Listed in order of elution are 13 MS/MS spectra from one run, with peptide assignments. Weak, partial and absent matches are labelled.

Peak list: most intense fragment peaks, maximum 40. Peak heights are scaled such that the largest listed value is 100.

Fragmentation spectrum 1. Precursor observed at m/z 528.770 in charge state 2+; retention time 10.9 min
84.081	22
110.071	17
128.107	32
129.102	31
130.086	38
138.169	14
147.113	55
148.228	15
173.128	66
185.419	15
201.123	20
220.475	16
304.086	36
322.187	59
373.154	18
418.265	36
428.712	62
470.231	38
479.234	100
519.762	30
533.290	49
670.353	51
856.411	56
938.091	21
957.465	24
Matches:
1) VTGEHN[Deamidated]GTIK | 0.98
Interpreted peaks: 84.081 [imm K-17], 110.071 [imm H], 129.102 [y1-18], 130.086 [y1-17], 147.113 [y1], 173.128 [a2], 201.123 [b2], 418.265 [y4], 428.712 [y8^2], 470.231 [y9-18^2], 479.234 [y9^2], 519.762 [prec-18^2], 533.290 [y5], 670.353 [y6], 856.411 [y8], 957.465 [y9]

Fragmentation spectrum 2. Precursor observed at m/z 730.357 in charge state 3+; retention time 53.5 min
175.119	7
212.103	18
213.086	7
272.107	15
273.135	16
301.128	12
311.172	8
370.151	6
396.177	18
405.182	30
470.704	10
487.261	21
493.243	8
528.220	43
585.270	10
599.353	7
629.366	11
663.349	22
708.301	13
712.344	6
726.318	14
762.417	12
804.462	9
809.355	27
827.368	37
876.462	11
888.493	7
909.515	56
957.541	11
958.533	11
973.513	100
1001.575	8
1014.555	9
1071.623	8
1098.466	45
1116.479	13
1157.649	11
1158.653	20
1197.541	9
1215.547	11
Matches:
1) HGAFDPTTMGTVPNVGLM[Oxidation]AQK via the M+1 peak | 0.90
Interpreted peaks: 212.103 [internal PN], 213.086 [internal DP], 311.172 [internal VPN], 405.182 [b8-18^2], 470.704 [b9-18^2], 487.261 [y9^2], 493.243 [y4], 528.220 [b5], 599.353 [y6-64], 663.349 [y6], 726.318 [b7], 762.417 [y7], 809.355 [b8-18], 827.368 [b8], 876.462 [y8], 909.515 [y9-64], 973.513 [y9], 1098.466 [b11-18], 1116.479 [b11], 1197.541 [b12-18], 1215.547 [b12]

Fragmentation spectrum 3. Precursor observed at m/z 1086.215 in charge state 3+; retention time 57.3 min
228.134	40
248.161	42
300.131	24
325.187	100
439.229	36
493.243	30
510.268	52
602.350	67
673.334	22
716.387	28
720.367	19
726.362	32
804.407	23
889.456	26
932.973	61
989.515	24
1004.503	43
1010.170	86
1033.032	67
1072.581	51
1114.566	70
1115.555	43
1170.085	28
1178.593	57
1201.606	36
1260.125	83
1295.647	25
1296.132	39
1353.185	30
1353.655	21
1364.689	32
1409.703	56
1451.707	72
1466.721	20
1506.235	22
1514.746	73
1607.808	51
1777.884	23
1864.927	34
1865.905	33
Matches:
1) NLPINNAYQYSISGLGVSYEGGNKNPSAVTK via the M+1 peak | 0.95
Interpreted peaks: 228.134 [b2], 248.161 [y2], 300.131 [internal NNA], 325.187 [b3], 439.229 [internal PINN], 510.268 [internal PINNA], 602.350 [y6], 673.334 [internal PINNAY], 716.387 [y7], 720.367 [b7-17], 726.362 [y14^2], 804.407 [y16^2], 889.456 [y18^2], 932.973 [y19^2], 989.515 [y20^2], 1010.170 [y29^3], 1033.032 [y21^2], 1072.581 [y11], 1114.566 [y22^2], 1170.085 [y23-17^2], 1178.593 [y23^2], 1201.606 [y12], 1260.125 [y24^2], 1295.647 [y25^2], 1364.689 [y13], 1409.703 [y27^2], 1451.707 [y14], 1506.235 [y29-17^2], 1514.746 [y29^2], 1607.808 [y16], 1777.884 [y18], 1864.927 [y19]

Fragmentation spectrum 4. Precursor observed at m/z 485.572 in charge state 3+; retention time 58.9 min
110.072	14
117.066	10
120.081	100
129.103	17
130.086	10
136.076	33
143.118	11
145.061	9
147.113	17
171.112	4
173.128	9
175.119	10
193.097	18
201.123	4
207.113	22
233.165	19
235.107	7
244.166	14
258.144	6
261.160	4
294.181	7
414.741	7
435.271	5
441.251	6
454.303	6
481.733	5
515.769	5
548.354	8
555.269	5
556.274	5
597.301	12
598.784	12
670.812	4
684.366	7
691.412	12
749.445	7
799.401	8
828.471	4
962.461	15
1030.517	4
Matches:
1) SGLSFYDKDFFK via the M+1 peak | 0.99
Interpreted peaks: 117.066 [a2], 120.081 [imm F], 129.103 [y1-18], 130.086 [y1-17], 136.076 [imm Y], 143.118 [internal GL-28], 145.061 [b2], 147.113 [y1], 171.112 [internal GL], 173.128 [internal LS-28], 201.123 [internal LS], 207.113 [internal SF-28], 235.107 [internal SF], 258.144 [b3], 294.181 [y2], 441.251 [y3], 481.733 [y7^2], 555.269 [y8^2], 556.274 [y4], 598.784 [y9^2], 684.366 [y5], 799.401 [y6], 962.461 [y7]

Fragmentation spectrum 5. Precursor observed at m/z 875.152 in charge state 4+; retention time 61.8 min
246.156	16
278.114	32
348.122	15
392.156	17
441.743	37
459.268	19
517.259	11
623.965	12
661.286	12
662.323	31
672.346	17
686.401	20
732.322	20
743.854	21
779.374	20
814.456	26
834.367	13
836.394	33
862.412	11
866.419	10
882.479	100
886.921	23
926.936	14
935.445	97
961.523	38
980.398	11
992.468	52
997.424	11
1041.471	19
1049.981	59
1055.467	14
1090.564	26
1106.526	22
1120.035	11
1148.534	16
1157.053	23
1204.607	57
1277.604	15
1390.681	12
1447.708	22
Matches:
1) YNNLDVDYWTIDNPTNAYPRPNENQESPR via the M+2 peak | 0.99
Interpreted peaks: 278.114 [b2], 392.156 [b3], 623.965 [y16^3], 662.323 [y11^2], 743.854 [y12^2], 779.374 [y13^2], 834.367 [b7], 836.394 [y14^2], 886.921 [y15^2], 926.936 [y16-17^2], 935.445 [y16^2], 980.398 [b8-17], 992.468 [y17^2], 997.424 [b8], 1041.471 [y18-17^2], 1049.981 [y18^2], 1106.526 [y19^2], 1148.534 [y20-17^2], 1157.053 [y20^2]

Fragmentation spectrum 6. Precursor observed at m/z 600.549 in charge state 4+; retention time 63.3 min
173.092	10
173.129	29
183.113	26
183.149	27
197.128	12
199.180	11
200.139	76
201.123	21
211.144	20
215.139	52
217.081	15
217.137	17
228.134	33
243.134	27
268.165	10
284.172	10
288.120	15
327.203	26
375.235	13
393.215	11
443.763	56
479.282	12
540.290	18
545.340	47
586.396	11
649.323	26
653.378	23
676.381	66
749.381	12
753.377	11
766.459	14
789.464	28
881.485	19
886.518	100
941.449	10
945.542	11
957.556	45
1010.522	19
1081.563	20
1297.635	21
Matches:
1) NLVTADEGTSLSEAEDILQQHK via the M+1 peak | 0.99
Interpreted peaks: 200.139 [a2], 228.134 [b2], 284.172 [y2], 288.120 [internal TAD], 327.203 [b3], 540.290 [y4], 649.323 [y11^2], 653.378 [y5], 749.381 [y13^2], 766.459 [y6], 881.485 [y7], 941.449 [y17-18^2], 1010.522 [y8], 1081.563 [y9], 1297.635 [y11]

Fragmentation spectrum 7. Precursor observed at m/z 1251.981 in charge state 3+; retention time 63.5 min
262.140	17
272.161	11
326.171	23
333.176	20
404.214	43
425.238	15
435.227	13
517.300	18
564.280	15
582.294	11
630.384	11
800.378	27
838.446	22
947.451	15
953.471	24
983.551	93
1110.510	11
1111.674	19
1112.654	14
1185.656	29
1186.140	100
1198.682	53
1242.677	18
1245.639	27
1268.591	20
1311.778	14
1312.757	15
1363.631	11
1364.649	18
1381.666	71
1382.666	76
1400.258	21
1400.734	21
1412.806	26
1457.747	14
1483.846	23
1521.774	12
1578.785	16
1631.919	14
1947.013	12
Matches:
1) GTIYFKQDGEEIPVEVN[Deamidated]NSFATISKPNAALIAADK via the M+2 peak | 0.45
2) GTIYFKQDGEEIPVEVNN[Deamidated]SFATISKPNAALIAADK via the M+2 peak | 0.45
Interpreted peaks for the leading candidate: 262.140 [y2], 272.161 [b3], 326.171 [internal PVE], 333.176 [y3], 404.214 [y4], 425.238 [internal PVEV], 435.227 [b4], 517.300 [y5], 564.280 [b5-18], 582.294 [b5], 630.384 [y6], 838.446 [b7], 953.471 [b8], 983.551 [y10], 1186.140 [y23^2], 1198.682 [y12], 1242.677 [y24^2], 1245.639 [prec-17^3], 1268.591 [b11], 1311.778 [y13], 1363.631 [b12-18], 1364.649 [b12-17], 1381.666 [b12], 1382.666 [b12 13C], 1412.806 [y14], 1457.747 [y28^2], 1483.846 [y15], 1521.774 [y29^2], 1947.013 [y19]

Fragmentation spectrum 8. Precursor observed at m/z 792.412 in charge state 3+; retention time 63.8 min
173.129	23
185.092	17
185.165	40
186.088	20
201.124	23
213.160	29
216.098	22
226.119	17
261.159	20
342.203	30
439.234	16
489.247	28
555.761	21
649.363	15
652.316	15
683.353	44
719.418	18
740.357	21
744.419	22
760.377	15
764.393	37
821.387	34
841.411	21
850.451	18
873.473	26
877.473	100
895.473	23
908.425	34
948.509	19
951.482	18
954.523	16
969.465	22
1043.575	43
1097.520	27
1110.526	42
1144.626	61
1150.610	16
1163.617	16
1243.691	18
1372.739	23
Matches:
1) IHAIGAGVMLAEIQQTSDVTYR via the M+2 peak | 0.90
Interpreted peaks: 439.234 [y3], 719.418 [b8], 740.357 [y6], 841.411 [y7], 850.451 [b9], 969.465 [y8], 1097.520 [y9], 1163.617 [b12]

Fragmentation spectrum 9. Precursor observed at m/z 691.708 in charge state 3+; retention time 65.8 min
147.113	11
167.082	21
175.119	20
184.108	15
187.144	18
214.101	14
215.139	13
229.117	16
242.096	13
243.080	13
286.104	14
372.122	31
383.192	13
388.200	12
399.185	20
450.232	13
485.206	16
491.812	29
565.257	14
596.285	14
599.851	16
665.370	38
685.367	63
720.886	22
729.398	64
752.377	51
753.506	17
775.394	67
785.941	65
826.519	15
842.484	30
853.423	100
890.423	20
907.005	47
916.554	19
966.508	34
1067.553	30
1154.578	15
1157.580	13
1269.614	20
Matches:
1) QMELLQMTDRPILAGISR via the M+1 peak | 0.98
Interpreted peaks: 175.119 [y1], 242.096 [b2-18], 243.080 [b2-17], 372.122 [b3-17], 485.206 [b4-17], 491.812 [y9^2], 599.851 [y11^2], 665.370 [y12^2], 685.367 [prec-18^3], 720.886 [y13-17^2], 729.398 [y13^2], 785.941 [y14^2], 826.519 [y8], 842.484 [y15^2], 907.005 [y16^2]

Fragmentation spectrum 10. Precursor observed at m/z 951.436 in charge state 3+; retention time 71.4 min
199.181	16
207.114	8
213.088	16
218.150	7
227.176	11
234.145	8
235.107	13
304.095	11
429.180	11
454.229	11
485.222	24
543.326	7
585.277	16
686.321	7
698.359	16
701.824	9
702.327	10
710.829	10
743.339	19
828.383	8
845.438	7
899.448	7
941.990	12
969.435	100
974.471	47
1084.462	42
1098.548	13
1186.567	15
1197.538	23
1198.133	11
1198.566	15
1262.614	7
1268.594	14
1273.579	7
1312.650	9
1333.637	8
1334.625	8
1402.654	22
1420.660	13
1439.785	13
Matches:
1) YAVNHIFEPDFSYAIDPEGTMGYSK via the M+1 peak | 0.99
Interpreted peaks: 207.114 [a2], 213.088 [internal PD], 234.145 [y2], 235.107 [b2], 454.229 [y4], 485.222 [y9^2], 585.277 [b5], 686.321 [y6], 698.359 [b6], 701.824 [b12-18^2], 702.327 [b12-17^2], 710.829 [b12^2], 743.339 [y7], 845.438 [b7], 969.435 [y9], 974.471 [b8], 1084.462 [y10], 1186.567 [b10], 1197.538 [y11], 1268.594 [y12], 1333.637 [b11], 1402.654 [b12-18], 1420.660 [b12]

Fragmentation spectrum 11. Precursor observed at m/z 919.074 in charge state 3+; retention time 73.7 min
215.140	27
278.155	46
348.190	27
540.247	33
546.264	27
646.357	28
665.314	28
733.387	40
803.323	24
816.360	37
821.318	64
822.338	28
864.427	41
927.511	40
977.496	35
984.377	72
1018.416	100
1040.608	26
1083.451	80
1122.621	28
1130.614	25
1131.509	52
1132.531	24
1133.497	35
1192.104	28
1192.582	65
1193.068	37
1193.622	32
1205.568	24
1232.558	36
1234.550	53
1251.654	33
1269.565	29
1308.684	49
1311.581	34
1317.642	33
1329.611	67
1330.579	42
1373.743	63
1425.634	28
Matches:
1) EHNYNYYVLDNPTISDFEFDMK via the M+1 peak | 0.98
Interpreted peaks: 215.140 [internal TI], 278.155 [y2], 540.247 [y4], 665.314 [y11^2], 803.323 [b6-18], 816.360 [y6], 821.318 [b6], 984.377 [b7], 1018.416 [y8], 1083.451 [b8], 1131.509 [y9], 1232.558 [y10], 1311.581 [b10], 1329.611 [y11], 1425.634 [b11]

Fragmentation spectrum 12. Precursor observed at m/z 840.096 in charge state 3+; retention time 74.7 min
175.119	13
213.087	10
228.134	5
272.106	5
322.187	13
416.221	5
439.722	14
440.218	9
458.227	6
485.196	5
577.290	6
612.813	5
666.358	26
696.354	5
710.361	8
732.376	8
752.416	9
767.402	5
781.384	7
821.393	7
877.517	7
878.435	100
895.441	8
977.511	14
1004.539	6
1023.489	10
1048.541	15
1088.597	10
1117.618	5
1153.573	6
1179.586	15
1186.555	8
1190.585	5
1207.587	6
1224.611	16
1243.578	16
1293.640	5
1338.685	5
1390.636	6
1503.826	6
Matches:
1) ETLNPILENEAIMAVPDQYSIR via the M+2 peak | 0.90
Interpreted peaks: 175.119 [y1], 213.087 [b2-18], 228.134 [internal LN], 439.722 [y7^2], 440.218 [b4-18], 458.227 [b4], 666.358 [y5], 696.354 [internal PILENE], 781.384 [y6], 878.435 [y7], 977.511 [y8], 1048.541 [y9], 1153.573 [b10], 1179.586 [y10], 1207.587 [b11-17], 1224.611 [b11]

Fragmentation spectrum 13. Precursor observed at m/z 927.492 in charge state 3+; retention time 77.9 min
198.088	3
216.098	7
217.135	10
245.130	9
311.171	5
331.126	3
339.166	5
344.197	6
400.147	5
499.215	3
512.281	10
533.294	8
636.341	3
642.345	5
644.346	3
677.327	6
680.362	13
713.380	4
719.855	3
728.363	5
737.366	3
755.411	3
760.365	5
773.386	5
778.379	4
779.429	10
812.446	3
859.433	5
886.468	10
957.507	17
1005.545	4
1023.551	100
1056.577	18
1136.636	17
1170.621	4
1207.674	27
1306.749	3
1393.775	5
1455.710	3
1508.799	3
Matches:
1) MLGKVDELAVNTDSVAIPFVFGETVK via the M+1 peak | 0.99
Interpreted peaks: 198.088 [internal NT-18], 216.098 [internal NT], 217.135 [a2], 245.130 [b2], 331.126 [internal NTD], 344.197 [internal PFV], 512.281 [y9^2], 533.294 [y5], 636.341 [b12^2], 644.346 [b6], 677.327 [internal PFVFGE], 680.362 [y6], 728.363 [b14-18^2], 737.366 [b14^2], 773.386 [b7], 779.429 [y7], 886.468 [b8], 957.507 [b9], 1005.545 [y9-18], 1023.551 [y9], 1056.577 [b10], 1136.636 [y10], 1170.621 [b11], 1207.674 [y11], 1306.749 [y12], 1393.775 [y13], 1455.710 [b14-18], 1508.799 [y14]

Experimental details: The biological source of the sample is Maribacter sp. MAR_2009_72. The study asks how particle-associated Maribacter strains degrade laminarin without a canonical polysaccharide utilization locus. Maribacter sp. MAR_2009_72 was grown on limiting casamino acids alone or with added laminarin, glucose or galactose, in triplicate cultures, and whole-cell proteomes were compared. Recorded for this sample: strain: MAR_2009_72 (DSM 29384); material: cells; medium: HaHa_100V with 0.3 g/L casamino acids; treatment: galactose; dose: 2 g/L; time: harvest at OD600 0.25. The proteins underwent trypsin digestion. Data were collected with HCD fragmentation on Q Exactive HF.